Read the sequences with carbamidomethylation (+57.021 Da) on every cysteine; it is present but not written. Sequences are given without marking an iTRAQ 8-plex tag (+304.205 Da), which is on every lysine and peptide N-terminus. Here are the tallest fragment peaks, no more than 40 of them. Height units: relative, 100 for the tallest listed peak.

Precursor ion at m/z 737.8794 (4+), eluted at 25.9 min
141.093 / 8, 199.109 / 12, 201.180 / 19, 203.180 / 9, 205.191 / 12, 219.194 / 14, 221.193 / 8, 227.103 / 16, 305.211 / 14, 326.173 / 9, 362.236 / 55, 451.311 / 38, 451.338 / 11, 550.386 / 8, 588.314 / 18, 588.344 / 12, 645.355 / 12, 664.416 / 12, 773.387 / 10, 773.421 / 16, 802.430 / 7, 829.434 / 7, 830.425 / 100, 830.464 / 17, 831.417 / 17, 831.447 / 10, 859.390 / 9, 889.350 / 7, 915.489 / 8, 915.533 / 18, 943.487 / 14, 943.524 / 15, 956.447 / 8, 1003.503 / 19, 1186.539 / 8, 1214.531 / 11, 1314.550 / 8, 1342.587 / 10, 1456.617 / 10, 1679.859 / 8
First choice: GPEGQGLPEVETREDEEQNVK (prob. 0.90)
Precursor mass error: -3.4 ppm | Bonds covered: 7 of 20 | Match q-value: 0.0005 | Protein: Coiled-coil domain-containing protein 93 (CCDC93, A0ABI7WLX0) | Species: Felis catus | Neutral mass: 2947.488 Da
Peak annotations: y1 at 451.311, y2 at 550.386, y14^2+ at 1003.503, b1 at 362.236, b4 at 645.355, b5 at 773.421, b6 at 830.425, b7 at 943.524, int PE-CO at 199.109, int PE at 227.103, int PEV at 326.173, tag ion at 305.211

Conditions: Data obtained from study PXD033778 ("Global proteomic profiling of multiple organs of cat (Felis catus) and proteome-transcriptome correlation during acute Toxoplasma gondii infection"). Sampled organism(s): Felis catus. Sample details: time: 7 days post-infection. The sample was digested using trypsin. Recorded on TripleTOF 5600.